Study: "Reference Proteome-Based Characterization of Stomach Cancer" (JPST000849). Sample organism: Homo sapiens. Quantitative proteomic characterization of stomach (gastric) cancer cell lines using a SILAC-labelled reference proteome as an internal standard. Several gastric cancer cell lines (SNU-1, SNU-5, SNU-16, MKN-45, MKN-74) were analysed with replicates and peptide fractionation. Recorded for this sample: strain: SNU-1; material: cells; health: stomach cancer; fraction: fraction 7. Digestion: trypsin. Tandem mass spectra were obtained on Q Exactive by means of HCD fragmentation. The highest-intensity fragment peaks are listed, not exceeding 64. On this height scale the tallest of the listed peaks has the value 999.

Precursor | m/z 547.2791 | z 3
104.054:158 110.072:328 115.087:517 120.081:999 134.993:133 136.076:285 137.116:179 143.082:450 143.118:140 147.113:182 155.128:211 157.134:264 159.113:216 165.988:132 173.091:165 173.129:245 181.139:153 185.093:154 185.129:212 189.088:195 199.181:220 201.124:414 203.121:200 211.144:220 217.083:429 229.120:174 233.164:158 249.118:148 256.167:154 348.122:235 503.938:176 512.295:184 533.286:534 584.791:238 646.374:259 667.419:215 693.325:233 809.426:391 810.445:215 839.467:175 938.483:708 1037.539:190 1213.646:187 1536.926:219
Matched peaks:
181.139 y1 +R[Label:13C(6)]
533.286 y4 +THN
646.374 y5 +I
809.426 y6 +Y
938.483 y7 +E
1037.539 y8 +V
584.791 y9^2+ +M
143.082 b2 +AA
256.167 b3 +L
115.087 a2
348.122 internal SEM
104.054 M immonium
110.072 H immonium
136.076 Y immonium
Best hit: AALSEMVEYITHNR[Label:13C(6)] 99%
Molecular formula: C64[13C]6H112N20O23S
Theoretical neutral mass: 1638.8131 Da
Precursor mass error: +1.4 ppm
Intensity explained: 40%
Backbone bonds with an ion: 9 of 13
Protein: Serine/threonine-protein phosphatase 2A 56 kDa regulatory subunit gamma isoform (PPP2R5C, Q13362)
Protein positions: 71-84
Protein's organism: Homo sapiens
Measured neutral mass: 1638.815 Da
Residues whose order the peaks leave open: S4-E5, T11-N13